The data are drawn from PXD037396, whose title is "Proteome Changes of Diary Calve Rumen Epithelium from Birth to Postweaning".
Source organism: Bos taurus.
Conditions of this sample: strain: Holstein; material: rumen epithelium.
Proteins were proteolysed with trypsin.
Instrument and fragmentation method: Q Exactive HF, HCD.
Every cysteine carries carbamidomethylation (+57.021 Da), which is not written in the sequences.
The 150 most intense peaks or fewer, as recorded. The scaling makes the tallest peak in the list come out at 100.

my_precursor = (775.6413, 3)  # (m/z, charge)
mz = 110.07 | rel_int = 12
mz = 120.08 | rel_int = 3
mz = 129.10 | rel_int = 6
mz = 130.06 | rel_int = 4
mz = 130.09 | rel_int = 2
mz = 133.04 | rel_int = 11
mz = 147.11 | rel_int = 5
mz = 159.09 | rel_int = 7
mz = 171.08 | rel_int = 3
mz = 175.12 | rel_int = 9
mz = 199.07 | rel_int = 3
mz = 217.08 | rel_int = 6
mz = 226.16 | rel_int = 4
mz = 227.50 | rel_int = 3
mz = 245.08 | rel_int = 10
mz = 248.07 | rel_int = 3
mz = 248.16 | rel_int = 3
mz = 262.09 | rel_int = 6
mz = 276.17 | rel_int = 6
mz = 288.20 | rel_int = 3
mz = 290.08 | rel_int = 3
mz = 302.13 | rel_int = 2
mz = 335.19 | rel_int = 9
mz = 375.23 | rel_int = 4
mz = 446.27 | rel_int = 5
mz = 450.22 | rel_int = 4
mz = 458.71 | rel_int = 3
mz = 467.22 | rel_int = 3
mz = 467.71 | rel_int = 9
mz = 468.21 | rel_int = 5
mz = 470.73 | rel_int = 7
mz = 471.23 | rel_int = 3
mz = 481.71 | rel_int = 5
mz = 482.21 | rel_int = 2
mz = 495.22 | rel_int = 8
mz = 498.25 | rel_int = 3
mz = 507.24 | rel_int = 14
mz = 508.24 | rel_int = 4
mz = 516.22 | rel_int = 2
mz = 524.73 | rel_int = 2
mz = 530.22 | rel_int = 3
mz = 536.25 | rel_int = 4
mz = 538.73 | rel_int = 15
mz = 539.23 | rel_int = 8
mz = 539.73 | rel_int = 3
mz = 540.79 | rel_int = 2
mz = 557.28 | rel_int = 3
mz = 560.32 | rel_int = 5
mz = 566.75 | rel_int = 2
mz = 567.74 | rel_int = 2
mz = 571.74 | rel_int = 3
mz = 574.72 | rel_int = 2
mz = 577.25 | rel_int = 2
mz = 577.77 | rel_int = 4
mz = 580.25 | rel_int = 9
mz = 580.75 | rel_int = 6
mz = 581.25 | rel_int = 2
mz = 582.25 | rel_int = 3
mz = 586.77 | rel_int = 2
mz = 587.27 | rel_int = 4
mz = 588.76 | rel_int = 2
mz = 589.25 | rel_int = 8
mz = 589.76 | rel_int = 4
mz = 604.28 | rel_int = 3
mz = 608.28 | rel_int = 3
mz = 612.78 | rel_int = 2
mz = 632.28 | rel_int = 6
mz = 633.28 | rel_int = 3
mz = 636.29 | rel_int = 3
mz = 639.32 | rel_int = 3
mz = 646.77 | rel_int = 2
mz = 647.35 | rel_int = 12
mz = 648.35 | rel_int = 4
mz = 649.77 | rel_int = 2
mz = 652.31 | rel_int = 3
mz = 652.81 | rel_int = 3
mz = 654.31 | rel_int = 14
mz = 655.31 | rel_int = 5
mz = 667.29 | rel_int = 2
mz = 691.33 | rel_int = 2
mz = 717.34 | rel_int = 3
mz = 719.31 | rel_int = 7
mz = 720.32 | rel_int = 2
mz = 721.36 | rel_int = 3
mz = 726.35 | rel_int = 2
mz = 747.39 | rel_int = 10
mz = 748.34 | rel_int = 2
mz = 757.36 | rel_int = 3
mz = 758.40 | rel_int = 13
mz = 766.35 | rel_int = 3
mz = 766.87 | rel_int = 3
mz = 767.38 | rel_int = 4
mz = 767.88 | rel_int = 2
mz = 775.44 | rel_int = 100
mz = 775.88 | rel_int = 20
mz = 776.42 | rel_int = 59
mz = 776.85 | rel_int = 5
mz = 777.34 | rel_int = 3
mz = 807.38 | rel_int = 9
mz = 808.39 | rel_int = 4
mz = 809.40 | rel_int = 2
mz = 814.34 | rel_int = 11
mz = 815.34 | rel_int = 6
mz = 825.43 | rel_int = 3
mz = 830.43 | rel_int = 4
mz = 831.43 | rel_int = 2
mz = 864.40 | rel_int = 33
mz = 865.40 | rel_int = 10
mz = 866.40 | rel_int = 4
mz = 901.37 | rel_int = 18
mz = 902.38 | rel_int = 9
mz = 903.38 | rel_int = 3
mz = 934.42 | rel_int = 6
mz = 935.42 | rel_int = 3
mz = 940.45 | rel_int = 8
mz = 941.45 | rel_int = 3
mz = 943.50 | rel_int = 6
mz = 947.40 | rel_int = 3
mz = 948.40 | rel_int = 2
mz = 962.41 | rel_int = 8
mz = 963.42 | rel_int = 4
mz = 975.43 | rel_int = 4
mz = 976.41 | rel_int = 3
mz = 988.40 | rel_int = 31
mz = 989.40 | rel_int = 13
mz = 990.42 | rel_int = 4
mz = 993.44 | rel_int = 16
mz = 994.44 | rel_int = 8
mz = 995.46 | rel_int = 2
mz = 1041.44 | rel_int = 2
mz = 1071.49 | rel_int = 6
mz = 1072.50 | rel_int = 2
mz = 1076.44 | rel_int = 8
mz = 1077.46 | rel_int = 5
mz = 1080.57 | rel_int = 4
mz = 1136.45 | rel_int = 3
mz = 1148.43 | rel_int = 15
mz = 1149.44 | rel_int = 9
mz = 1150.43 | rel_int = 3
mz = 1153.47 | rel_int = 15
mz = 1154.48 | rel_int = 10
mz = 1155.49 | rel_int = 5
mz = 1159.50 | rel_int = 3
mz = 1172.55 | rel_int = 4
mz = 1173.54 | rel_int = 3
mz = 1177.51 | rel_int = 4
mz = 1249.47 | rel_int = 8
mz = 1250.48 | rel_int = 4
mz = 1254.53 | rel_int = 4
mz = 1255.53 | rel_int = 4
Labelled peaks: 147.11 = y1 +K | 248.16 = y2 +T | 335.19 = y3 +S | 450.22 = y4 +D | 507.24 = y5 +G | 654.31 = y6 +F | 814.34 = y7 +C | 901.37 = y8 +S | 988.40 = y9 +S | 1148.43 = y10 +C | 574.72 = y10++ | 1249.47 = y11 +T | 245.08 = b2 +DE | 495.22 = b4 +LH | 632.28 = b5 +H | 719.31 = b6 +S | 962.41 = b8 +GW | 481.71 = b8++ | 1076.44 = b9 +N | 538.73 = b9++ | 1177.51 = b10 +T | 589.25 = b10++ | 129.10 = y1-H2O | 130.09 = y1-NH3 | 159.09 = y3-H2O++ | 636.29 = y6-H2O | 530.22 = b9-NH3++ | 580.25 = b10-H2O++ | 217.08 = a2 | 467.22 = a4 | 604.28 = a5 | 248.07 = internal CS | 262.09 = internal TC | 110.07 = immonium H | 120.08 = immonium F | 133.04 = immonium C(cam) | 482.21 = b8++ 13C | 508.24 = y5 13C | 539.23 = b9++ 13C | 539.73 = b9++ 13C2 | 580.75 = b10-H2O++ 13C | 581.25 = b10-H2O++ 13C2 | 589.76 = b10++ 13C | 633.28 = b5 13C | 655.31 = y6 13C | 720.32 = b6 13C | 815.34 = y7 13C | 902.38 = y8 13C | 903.38 = y8 13C2 | 989.40 = y9 13C | 990.42 = y9 13C2 | 1149.44 = y10 13C | 1250.48 = y11 13C
Top hit: DELHHSGWNTCSSCFGDSTK (confidence 90%)
Modifications: only the fixed ones
Monoisotopic mass: 2323.9222 Da
Precursor error: -8.7 ppm
Neutral mass: 2323.902 Da
Apparently also in the isolation window: PKHEFSVDMTCEGCSNAVTR/3 at m/z 775.68, with 175.12 = y1 | 276.17 = y2 | 375.23 = y3 | 446.27 = y4 | 560.32 = y5 | 639.32 = b5 | 726.35 = b6 | 807.38 = y7 | 825.43 = b7 | 864.40 = y8 | 940.45 = b8 | 993.44 = y9 | 1071.49 = b9 | 1153.47 = y10